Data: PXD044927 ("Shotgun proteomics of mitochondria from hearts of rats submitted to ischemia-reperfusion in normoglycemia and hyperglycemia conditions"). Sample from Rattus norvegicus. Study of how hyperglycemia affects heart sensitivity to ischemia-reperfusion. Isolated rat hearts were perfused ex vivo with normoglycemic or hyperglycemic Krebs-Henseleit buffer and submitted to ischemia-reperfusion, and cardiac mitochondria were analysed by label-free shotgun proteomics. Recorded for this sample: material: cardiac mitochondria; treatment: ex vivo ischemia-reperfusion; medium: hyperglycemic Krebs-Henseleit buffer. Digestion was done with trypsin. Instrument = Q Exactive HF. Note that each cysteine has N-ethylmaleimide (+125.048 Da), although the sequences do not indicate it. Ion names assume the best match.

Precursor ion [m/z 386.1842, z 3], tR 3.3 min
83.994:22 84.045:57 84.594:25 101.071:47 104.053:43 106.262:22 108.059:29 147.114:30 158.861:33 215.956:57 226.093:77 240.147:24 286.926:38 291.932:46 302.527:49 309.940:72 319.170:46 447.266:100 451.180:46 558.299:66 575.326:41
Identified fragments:
y1 +K: 147.11
y4 +SGR: 447.27
y5 +Q: 575.33
b3 +RM[+15.9949]M[+15.9949]: 451.18
b3^2: 226.09
y5-17: 558.30
b2-64: 240.15
Imm-Q-17: 84.05
Imm-Q: 101.07
Imm-M: 104.05
Peptide matches: {"RM[+15.9949]M[+15.9949]MQSGRK": "fairly high"}
Elemental formula: C43H81N17O14S3; Calculated mass: 1155.5311 Da; Mass error: -0.3 ppm; Backbone bonds with an ion: 4 of 8; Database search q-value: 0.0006; Order taken from the database: R1-M3, S6-R8